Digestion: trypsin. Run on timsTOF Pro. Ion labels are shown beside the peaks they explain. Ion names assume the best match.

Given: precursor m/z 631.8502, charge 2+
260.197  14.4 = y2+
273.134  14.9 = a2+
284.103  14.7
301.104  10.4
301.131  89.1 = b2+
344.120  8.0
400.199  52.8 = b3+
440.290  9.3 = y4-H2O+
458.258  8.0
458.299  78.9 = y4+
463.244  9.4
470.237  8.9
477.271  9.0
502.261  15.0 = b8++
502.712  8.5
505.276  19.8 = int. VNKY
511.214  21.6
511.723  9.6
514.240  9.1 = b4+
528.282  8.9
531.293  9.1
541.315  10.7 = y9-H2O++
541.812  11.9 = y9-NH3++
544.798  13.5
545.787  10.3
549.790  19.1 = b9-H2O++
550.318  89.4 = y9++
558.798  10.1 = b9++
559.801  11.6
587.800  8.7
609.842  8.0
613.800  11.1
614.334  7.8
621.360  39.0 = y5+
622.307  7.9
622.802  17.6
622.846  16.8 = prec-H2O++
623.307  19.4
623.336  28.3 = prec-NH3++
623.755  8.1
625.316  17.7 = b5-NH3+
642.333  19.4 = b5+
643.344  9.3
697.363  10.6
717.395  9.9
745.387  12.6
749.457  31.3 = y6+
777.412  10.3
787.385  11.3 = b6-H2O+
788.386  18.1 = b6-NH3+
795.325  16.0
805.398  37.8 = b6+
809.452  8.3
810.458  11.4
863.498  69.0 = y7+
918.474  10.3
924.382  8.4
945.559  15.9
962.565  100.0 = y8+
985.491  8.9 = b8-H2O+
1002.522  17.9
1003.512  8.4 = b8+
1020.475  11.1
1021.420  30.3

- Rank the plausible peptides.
  1. YHVNKYPTLK, confident, 99%

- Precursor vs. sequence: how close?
  The deviation from the calculated m/z of 631.8482 is +3.1 ppm.